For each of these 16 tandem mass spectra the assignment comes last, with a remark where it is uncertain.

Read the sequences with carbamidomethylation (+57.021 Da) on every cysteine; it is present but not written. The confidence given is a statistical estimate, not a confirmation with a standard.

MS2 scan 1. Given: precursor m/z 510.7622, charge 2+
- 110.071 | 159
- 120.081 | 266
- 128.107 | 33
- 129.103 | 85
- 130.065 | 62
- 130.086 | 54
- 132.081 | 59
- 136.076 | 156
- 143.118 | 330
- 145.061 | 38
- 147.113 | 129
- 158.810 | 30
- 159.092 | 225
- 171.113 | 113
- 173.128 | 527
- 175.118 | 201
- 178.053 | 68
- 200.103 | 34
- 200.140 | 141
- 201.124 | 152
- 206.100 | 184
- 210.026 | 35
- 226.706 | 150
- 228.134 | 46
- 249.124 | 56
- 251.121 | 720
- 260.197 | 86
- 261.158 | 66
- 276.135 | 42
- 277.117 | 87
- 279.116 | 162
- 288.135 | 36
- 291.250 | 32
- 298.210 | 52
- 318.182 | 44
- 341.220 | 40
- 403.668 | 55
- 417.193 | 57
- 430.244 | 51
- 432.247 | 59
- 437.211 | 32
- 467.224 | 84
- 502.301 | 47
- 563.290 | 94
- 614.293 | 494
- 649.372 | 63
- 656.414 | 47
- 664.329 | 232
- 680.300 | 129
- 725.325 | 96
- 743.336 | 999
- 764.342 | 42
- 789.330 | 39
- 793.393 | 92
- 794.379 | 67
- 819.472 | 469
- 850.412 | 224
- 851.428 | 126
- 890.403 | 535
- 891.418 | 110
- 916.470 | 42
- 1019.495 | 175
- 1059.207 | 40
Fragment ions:
ion	m/z
y1-H2O	129.103
y1-NH3	130.086
a2	143.118
y1	147.113
imm. W	159.092
b2	171.113
y2	260.197
y7-NH3++	417.193
y4	432.247
y5	563.290
y6	664.329
y7	850.412
Top hit: AVWTMGDIK 95%
Chemical formula: C46H73N11O13S
Calculated mass: 1019.5110 Da
Bond coverage: 6 of 8
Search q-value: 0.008
From protein: Katanin p80 WD40 repeat-containing subunit B1 (KATNB1, Q9BVA0)

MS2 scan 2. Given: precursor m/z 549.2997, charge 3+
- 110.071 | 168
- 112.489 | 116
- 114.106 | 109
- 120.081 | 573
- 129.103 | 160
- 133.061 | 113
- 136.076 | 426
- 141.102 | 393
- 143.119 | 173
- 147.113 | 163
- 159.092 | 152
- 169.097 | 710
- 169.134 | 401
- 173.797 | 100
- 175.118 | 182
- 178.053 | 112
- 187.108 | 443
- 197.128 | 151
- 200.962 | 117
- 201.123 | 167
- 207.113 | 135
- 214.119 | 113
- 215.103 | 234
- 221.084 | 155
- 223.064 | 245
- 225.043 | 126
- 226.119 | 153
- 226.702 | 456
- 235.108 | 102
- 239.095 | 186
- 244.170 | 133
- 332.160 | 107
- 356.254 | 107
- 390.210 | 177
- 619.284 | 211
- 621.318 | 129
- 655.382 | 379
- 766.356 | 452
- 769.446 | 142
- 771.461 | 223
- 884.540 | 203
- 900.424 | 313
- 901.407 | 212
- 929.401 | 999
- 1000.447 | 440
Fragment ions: none
Top hit: unknown

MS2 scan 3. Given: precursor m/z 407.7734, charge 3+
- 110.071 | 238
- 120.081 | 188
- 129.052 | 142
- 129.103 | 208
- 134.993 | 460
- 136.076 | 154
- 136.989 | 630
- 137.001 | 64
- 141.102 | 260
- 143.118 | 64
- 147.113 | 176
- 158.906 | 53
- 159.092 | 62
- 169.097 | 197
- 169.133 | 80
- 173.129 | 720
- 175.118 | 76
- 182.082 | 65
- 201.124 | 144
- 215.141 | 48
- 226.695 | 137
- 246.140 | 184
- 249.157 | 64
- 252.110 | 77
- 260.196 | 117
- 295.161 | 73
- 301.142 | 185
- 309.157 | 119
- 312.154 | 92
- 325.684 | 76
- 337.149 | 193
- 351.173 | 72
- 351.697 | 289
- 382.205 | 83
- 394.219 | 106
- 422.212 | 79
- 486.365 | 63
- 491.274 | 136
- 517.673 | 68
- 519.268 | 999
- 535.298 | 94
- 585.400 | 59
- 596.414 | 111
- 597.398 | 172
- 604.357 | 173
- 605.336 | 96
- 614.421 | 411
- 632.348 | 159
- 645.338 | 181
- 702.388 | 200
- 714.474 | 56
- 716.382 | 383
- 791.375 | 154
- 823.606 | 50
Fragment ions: none
Top hit: no peptide assigned

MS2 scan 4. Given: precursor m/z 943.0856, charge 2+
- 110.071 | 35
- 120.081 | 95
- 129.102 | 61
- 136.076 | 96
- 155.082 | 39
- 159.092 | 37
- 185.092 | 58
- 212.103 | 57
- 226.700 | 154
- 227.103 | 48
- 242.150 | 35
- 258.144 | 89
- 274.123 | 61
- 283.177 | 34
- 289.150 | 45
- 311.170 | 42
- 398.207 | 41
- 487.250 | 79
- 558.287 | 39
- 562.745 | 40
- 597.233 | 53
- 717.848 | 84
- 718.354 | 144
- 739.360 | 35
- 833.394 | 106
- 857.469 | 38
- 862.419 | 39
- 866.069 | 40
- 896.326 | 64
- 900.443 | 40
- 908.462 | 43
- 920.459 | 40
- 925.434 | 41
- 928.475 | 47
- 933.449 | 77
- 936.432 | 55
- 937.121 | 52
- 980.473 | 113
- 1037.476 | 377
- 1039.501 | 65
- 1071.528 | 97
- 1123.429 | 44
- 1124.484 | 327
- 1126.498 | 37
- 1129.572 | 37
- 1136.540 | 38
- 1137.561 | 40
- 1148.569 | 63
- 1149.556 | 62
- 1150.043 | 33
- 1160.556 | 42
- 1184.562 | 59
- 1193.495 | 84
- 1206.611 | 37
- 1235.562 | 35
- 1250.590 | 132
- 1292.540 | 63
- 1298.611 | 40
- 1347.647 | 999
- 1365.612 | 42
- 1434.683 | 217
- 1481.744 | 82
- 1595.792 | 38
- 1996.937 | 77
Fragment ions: none
Top hit: none found

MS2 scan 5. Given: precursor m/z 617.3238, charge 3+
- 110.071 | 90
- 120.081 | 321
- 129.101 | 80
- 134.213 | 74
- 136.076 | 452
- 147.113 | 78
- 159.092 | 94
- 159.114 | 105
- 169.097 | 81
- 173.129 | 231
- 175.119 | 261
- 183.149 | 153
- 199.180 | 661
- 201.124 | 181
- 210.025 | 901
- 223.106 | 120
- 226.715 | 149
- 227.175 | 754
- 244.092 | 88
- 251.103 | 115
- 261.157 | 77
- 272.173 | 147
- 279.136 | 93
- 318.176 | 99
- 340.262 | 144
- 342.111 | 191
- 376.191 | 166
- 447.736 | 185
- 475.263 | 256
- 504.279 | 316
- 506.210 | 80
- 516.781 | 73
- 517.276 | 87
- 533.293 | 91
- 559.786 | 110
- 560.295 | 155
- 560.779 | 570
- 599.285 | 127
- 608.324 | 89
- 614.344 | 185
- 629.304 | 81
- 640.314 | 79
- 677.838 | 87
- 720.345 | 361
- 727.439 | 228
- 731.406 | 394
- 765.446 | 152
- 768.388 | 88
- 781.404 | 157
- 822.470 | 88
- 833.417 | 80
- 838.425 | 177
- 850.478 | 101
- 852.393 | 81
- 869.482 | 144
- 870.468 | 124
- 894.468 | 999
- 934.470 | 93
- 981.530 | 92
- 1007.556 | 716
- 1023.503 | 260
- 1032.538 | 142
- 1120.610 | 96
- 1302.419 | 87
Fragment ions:
ion	m/z
imm. F	120.081
y1	175.119
y4	506.210
y6	720.345
b13++	781.404
b14++	838.425
y8	1023.503
Top hit: KDLLEIDRFTICGNR 35%

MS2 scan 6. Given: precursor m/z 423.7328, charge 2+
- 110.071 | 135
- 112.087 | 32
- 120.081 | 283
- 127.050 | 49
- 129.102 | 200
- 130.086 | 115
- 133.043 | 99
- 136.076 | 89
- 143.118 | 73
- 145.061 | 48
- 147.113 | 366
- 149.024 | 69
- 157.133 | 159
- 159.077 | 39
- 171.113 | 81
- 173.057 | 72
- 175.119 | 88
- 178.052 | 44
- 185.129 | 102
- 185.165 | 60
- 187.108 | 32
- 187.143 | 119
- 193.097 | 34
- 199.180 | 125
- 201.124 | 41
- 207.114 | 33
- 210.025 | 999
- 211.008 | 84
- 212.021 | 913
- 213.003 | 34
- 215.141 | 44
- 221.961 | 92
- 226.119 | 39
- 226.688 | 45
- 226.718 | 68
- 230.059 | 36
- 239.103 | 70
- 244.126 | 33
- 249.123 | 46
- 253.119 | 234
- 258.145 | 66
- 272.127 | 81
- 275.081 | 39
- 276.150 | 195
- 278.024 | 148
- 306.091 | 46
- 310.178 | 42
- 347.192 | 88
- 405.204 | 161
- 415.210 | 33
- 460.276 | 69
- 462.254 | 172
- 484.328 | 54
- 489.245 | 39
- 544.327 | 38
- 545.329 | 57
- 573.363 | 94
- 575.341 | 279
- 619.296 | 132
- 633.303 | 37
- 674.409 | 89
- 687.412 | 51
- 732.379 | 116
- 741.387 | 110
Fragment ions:
ion	m/z
y1-H2O	129.102
y1-NH3	130.086
a2	145.061
y1	147.113
b2	173.057
a3	244.126
y2-H2O	258.145
b3	272.127
y2	276.150
y4	462.254
y5	575.341
y6	674.409
Top hit: GDVISVEK 80%

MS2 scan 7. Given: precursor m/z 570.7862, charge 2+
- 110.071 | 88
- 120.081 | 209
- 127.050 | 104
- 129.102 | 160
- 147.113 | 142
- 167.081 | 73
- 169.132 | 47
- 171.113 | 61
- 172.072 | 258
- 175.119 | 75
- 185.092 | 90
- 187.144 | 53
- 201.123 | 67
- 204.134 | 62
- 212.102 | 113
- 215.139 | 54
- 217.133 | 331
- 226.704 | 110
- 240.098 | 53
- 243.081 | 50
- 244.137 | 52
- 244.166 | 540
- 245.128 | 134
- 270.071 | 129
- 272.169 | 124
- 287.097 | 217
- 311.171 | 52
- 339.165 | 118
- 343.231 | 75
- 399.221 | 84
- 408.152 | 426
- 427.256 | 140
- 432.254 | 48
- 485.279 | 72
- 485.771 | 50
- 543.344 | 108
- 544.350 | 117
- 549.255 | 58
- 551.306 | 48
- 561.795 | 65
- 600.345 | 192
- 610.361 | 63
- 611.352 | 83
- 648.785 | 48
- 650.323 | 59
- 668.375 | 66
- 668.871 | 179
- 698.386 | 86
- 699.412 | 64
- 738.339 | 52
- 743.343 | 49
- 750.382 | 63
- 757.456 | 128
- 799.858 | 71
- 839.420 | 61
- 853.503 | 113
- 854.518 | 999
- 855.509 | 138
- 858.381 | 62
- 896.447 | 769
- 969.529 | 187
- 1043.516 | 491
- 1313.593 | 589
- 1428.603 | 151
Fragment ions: none
Top hit: no peptide assigned

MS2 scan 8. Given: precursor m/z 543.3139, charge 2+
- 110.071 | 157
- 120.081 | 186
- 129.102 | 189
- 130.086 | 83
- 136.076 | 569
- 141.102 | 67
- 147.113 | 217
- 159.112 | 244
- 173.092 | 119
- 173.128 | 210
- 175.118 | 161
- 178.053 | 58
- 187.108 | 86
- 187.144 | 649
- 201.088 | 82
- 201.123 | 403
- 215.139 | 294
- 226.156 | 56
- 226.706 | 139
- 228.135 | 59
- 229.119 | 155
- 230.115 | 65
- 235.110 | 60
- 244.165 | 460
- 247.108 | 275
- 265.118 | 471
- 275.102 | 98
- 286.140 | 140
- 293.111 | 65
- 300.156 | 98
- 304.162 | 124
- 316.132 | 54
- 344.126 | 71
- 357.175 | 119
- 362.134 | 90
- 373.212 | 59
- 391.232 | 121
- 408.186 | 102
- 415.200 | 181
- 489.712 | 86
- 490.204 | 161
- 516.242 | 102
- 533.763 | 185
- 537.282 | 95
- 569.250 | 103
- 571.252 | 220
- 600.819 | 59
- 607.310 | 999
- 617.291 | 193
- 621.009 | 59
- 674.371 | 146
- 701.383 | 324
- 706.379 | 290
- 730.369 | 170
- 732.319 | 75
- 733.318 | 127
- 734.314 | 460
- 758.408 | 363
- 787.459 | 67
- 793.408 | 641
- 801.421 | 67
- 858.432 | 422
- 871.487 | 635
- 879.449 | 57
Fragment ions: none
Top hit: unassigned

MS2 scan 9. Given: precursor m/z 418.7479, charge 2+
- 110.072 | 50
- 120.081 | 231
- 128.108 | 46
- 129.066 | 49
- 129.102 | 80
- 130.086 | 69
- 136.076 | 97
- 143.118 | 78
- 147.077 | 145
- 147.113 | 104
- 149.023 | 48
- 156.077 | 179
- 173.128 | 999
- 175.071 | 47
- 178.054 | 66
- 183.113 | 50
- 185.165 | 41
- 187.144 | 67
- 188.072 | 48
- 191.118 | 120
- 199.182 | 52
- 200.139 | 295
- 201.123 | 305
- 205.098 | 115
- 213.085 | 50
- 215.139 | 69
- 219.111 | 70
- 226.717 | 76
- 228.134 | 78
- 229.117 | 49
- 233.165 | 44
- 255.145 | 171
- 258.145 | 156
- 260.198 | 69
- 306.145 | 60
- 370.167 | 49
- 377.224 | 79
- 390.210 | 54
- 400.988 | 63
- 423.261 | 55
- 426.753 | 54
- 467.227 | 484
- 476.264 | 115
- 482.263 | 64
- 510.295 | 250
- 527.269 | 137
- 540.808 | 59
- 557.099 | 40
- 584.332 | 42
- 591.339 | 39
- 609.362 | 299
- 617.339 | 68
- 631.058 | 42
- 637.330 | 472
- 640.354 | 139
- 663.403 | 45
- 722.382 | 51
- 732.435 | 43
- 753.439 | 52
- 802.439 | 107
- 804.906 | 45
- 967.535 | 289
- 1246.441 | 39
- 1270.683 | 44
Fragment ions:
ion	m/z
y1-H2O	129.102
y1-NH3	130.086
imm. Y	136.076
y1	147.113
a2	200.139
b2	228.134
y2	260.198
y3	423.261
y4	510.295
y5	609.362
Top hit: NLVSYLK 85%
Chemical formula: C39H65N9O11
Calculated mass: 835.4804 Da
Bond coverage: 5 of 6
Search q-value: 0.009

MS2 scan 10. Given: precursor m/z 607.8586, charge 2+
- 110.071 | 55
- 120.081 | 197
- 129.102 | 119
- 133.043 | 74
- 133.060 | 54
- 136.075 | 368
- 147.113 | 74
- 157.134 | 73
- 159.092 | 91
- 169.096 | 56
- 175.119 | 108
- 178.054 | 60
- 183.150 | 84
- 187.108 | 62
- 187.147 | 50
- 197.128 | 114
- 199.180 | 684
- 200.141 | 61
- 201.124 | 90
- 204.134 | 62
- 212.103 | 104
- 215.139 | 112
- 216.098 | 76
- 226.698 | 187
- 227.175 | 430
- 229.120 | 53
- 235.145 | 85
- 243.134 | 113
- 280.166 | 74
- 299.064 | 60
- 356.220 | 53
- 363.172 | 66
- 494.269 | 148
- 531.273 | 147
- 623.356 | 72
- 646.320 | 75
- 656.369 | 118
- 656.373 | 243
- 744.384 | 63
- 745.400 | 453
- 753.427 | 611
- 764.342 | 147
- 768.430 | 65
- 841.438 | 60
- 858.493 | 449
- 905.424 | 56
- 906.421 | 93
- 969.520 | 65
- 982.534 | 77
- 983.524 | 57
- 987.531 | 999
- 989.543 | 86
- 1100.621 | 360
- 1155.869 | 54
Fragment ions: none
Top hit: none found

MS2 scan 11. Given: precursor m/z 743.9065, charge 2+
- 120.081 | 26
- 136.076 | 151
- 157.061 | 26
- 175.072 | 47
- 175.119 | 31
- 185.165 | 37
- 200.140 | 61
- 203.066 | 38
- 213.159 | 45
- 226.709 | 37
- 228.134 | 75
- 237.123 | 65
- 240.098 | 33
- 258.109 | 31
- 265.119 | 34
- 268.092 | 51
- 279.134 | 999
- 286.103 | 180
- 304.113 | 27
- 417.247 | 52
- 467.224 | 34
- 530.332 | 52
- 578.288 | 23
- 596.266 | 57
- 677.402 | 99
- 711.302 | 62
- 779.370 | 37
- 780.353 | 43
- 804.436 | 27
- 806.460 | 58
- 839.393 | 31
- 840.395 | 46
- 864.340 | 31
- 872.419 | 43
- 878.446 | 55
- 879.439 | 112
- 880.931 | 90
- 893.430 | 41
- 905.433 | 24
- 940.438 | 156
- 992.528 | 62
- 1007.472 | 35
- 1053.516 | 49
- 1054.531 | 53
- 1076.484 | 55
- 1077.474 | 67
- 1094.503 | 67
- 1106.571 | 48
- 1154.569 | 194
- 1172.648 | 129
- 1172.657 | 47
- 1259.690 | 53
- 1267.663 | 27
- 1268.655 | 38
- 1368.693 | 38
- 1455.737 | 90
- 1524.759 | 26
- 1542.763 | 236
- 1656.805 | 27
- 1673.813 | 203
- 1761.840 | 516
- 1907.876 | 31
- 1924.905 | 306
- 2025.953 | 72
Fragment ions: none
Top hit: not identified

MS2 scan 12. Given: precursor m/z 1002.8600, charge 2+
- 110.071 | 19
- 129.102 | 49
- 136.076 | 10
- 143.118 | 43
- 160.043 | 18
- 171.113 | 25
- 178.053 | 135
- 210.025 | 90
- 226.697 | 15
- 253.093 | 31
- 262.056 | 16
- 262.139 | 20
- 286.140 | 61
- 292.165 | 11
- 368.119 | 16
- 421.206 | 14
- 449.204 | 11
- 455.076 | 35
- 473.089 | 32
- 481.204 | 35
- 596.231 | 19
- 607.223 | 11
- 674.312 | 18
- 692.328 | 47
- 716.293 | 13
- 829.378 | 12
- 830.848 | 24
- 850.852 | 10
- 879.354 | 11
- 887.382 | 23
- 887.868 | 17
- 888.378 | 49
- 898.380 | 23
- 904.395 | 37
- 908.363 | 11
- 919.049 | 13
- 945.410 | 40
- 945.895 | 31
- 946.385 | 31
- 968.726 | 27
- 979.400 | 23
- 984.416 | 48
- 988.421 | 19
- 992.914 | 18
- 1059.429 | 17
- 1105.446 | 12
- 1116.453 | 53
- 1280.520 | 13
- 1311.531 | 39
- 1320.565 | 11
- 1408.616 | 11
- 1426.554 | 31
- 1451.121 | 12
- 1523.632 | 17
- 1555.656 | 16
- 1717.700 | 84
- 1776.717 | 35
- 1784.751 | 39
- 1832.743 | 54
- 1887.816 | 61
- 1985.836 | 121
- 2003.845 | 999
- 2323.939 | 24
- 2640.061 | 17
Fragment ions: none
Top hit: no peptide assigned

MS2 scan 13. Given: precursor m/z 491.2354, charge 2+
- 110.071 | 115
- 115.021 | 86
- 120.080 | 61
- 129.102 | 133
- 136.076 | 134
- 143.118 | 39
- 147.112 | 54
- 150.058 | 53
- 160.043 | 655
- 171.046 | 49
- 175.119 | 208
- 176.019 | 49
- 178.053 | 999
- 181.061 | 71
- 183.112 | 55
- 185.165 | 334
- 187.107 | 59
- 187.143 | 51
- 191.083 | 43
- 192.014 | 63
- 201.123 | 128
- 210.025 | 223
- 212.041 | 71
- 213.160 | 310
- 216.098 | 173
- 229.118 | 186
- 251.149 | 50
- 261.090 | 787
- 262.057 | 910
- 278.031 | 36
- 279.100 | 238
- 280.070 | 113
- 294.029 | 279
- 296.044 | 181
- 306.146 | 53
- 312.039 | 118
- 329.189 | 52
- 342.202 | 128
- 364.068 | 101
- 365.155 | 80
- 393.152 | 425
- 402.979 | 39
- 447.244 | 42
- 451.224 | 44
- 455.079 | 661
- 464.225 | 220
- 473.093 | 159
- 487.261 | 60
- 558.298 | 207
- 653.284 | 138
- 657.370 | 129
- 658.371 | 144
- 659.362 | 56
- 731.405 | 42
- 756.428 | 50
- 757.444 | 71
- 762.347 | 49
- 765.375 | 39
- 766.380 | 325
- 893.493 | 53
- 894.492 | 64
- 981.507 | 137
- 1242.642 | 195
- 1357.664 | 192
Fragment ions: none
Top hit: no reliable match

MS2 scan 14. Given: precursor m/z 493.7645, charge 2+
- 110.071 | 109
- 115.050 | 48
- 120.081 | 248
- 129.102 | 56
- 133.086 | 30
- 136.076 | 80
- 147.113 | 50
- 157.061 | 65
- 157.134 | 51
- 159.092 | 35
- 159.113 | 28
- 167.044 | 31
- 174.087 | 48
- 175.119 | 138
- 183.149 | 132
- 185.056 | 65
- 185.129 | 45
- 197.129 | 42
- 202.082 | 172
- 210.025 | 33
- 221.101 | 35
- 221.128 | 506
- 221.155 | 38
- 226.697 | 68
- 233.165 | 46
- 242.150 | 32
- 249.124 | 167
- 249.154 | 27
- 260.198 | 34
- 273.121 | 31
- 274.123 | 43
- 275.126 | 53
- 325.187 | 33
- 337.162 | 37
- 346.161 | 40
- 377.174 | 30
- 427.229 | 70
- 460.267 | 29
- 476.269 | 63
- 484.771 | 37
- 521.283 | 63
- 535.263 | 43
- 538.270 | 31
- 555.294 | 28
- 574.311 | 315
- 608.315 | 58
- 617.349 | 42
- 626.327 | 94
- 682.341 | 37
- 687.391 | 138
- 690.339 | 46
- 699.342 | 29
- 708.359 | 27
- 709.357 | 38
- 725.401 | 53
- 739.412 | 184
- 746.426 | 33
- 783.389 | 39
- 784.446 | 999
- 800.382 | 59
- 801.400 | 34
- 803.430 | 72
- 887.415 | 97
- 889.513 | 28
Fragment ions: none
Top hit: no confident match

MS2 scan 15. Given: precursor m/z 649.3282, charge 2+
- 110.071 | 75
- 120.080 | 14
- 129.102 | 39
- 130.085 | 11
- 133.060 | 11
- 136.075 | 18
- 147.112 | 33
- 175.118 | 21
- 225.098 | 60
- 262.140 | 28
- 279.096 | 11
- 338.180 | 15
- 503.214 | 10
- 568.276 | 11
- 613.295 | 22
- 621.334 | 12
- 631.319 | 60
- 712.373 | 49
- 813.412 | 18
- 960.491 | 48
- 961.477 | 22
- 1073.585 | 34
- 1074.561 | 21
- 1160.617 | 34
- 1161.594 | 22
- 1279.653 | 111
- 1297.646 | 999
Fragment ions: none
Top hit: no peptide assigned

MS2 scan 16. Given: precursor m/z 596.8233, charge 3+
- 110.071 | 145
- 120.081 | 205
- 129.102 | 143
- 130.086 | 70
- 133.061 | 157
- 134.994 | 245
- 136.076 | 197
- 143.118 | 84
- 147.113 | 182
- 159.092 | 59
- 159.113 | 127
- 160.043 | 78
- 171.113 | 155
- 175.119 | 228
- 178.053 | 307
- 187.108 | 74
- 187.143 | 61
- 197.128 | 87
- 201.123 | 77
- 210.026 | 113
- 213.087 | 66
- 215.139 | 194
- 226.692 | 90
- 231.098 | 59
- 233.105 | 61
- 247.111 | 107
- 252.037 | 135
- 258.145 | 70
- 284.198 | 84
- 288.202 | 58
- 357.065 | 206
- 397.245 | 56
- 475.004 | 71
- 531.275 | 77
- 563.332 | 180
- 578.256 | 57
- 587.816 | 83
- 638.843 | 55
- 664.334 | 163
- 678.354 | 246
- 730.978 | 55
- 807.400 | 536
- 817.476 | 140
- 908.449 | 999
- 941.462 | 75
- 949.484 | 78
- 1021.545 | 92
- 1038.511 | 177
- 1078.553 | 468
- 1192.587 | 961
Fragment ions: none
Top hit: no peptide assigned

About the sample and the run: organism=Homo sapiens. For digestion, trypsin was used. For these measurements the instrument was Orbitrap Exploris 480. Multiply charged fragments may be listed at their singly charged m/z, since the data were charge-deconvoluted.